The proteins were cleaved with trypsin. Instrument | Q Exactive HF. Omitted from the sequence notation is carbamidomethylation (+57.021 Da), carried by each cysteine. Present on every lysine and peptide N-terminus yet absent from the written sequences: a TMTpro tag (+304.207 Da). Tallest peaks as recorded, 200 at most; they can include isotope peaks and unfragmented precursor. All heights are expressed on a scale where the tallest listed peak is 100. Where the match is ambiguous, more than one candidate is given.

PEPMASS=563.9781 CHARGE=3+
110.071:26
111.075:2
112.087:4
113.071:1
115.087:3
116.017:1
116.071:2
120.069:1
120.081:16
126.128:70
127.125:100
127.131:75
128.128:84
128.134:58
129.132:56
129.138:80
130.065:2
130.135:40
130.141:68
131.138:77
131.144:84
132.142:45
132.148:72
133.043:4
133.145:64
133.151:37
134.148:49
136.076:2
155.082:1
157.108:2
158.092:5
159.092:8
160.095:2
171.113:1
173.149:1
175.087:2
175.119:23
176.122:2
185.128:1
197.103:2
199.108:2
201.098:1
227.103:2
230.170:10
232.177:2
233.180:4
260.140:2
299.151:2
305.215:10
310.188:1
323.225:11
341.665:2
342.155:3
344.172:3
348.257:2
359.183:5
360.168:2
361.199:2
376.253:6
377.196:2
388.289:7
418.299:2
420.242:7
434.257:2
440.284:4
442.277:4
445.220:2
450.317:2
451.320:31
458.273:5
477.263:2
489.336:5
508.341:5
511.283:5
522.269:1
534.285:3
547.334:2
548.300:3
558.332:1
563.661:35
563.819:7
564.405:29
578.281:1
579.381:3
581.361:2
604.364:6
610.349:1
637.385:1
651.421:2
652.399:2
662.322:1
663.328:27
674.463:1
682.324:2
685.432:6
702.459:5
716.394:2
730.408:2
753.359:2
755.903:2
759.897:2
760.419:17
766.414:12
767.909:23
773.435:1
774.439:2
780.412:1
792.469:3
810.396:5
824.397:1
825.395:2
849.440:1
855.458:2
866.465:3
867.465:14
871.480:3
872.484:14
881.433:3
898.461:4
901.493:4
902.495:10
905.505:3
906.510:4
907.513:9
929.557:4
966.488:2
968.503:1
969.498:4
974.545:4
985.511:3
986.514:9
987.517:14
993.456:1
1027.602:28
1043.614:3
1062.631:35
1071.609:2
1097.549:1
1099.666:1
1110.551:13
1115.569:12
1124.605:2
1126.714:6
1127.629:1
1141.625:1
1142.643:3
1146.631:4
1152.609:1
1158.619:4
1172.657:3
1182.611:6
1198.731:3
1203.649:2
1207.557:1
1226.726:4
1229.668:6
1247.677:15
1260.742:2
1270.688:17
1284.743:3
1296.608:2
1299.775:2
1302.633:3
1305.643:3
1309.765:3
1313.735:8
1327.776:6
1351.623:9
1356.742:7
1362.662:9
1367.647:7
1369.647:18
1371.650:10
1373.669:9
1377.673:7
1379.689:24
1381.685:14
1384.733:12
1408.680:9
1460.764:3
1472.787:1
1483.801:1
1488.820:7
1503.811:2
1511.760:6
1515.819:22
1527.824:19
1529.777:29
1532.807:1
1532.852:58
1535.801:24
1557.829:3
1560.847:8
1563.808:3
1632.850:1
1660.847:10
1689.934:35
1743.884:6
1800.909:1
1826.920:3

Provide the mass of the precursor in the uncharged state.
1688.912 Da, which is the difference m/z − 1.00728 multiplied by 3.

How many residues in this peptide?
Length: 9 residues.

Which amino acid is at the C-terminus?
It is arginine (R).

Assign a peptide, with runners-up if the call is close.
DGADFAKW[Oxidation]R, probability 0.90

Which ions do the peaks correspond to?
175.119 (y1) | 377.196 (y2) | 1027.602 (y5) | 1270.688 (y8) | 420.242 (b1) | 477.263 (b2) | 548.300 (b3) | 663.328 (b4) | 810.396 (b5) | 881.433 (b6) | 1313.735 (b7) | 1515.819 (b8) | 157.108 (y1-H2O) | 158.092 (y1-NH3) | 359.183 (y2-H2O) | 360.168 (y2-NH3) | 792.469 (y3-NH3) | 112.087 (imm. R-NH3) | 120.081 (imm. F) | 159.092 (imm. W) | 305.215 (tag ion) | 126.128 (reporter) | 127.125 (reporter) | 127.131 (reporter) | 128.128 (reporter) | 128.134 (reporter) | 129.132 (reporter) | 129.138 (reporter) | 130.135 (reporter) | 130.141 (reporter) | 131.138 (reporter) | 131.144 (reporter) | 132.142 (reporter) | 132.148 (reporter) | 133.145 (reporter) | 133.151 (reporter) | 134.148 (reporter) | 160.095 (imm. W M+1) | 176.122 (y1 M+1)